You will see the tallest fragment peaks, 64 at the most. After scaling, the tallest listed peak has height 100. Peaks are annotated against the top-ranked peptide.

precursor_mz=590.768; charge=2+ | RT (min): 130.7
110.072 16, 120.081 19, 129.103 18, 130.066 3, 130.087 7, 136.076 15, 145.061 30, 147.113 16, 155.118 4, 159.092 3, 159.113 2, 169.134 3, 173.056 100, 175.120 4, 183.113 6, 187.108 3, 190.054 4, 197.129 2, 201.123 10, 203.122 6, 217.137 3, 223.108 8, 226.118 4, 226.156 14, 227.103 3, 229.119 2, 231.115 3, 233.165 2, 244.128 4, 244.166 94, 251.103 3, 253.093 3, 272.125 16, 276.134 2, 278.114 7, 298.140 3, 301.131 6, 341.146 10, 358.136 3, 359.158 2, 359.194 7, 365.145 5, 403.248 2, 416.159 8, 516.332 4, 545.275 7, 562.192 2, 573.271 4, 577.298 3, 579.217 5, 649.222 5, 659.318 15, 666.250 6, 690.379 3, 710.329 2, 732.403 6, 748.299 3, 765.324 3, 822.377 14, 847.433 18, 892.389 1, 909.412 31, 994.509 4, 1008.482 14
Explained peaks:
147.113	y1 +K
244.166	y2 +P
359.194	y3 +D
545.275	y4 +W
659.318	y5 +N
822.377	y6 +Y
909.412	y7 +S
1008.482	y8 +V
173.056	b1 +(carb)-E
272.125	b2 +V
359.158	b3 +S
129.103	y1-H2O
130.087	y1-NH3
226.156	y2-H2O
892.389	y7-NH3
341.146	b3-H2O
145.061	a1
244.128	a2
159.113	internal VS-CO
187.108	internal VS
223.108	internal SY-CO
251.103	internal SY
278.114	internal YN
301.131	internal NW
365.145	internal SYN
416.159	internal NWD
579.217	internal YNWD
136.076	Imm-Y
159.092	Imm-W
Rank 1: (carb)-EVSYNWDPK
Match confidence: confident
Modifications: carbamylation on the N-terminus | Molecular formula: C53H73N13O18 | Monoisotopic mass: 1179.5197 Da | Intensity explained: 73% | Cleavages seen: 8 of 8 | Source protein: Insulin receptor substrate 4 (IRS4, O14654) | Location: 844-852 | Species: Homo sapiens | Order not shown by the fragments: none

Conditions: The sample material stems from Homo sapiens. The sample: strain: HEK293T; material: cells; method: Q Exactive, data-dependent MS/MS. The digesting enzyme was trypsin. Which fragmentation method? HCD.